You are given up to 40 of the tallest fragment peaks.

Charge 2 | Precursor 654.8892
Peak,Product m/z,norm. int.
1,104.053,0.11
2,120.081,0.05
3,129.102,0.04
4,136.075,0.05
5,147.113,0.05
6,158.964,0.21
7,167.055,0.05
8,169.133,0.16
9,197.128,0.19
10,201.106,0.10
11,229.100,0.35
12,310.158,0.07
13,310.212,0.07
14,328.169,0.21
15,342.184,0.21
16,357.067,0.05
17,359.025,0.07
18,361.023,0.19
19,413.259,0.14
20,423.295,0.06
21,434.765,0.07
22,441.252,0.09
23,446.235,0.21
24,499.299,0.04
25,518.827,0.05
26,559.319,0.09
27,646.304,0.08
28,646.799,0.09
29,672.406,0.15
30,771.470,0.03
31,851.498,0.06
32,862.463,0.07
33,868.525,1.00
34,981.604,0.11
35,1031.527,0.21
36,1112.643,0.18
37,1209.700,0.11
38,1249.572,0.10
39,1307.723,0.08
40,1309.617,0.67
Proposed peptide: VPMLPVLIGNQK, firm
Mods: none | Formula: C60H105N15O15S | Error: +0.2 ppm | Explained intensity: 65% | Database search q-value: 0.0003 | Protein: Protoheme IX farnesyltransferase (ctaB-1, A0A060HMV6) | Taxon: Nitrososphaera viennensis | Precursor neutral mass: 1307.764 Da
Fragment matches: imm M (104.053) | y1-H2O (129.102) | y1 (147.113) | a2 (169.133) | b2 (197.128) | internal PM-CO (201.106) | internal PM (229.100) | b3-H2O (310.158) | internal LPV (310.212) | b3 (328.169) | internal PML (342.184) | a4 (413.259) | internal LPVL (423.295) | y8^2+ (434.765) | b4 (441.252) | y4 (446.235) | y5 (559.319) | y6 (672.406) | y7 (771.470) | y8-NH3 (851.498) | y8 (868.525) | y9 (981.604) | y10 (1112.643) | y11 (1209.700)

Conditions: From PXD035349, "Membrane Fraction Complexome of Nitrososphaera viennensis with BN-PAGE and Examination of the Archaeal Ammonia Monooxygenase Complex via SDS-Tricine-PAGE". Derived from Nitrososphaera viennensis EN76. The study characterises the membrane protein complexes of the ammonia-oxidizing archaeon Nitrososphaera viennensis to determine the subunit composition of the ammonia monooxygenase (AMO) complex. Membrane proteins from bioreactor-grown cells were separated by blue native PAGE, and gel bands were analysed by proteomics. The main AMO band was further resolved by SDS-Tricine-PAGE, and an AmoC band was digested with trypsin, chymotrypsin or GluC to distinguish AmoC homologs. Experimental condition: strain: EN76; material: membrane fraction; medium: freshwater medium with ammonium chloride and pyruvate; setting: continuous bioreactor culture; extract: n-dodecyl-beta-D-maltoside solubilised membrane proteins, gel bands. Proteolysis: trypsin. Mass spectrometer used: Q Exactive HF. Multiply charged fragments may be listed at their singly charged m/z, since the data were charge-deconvoluted.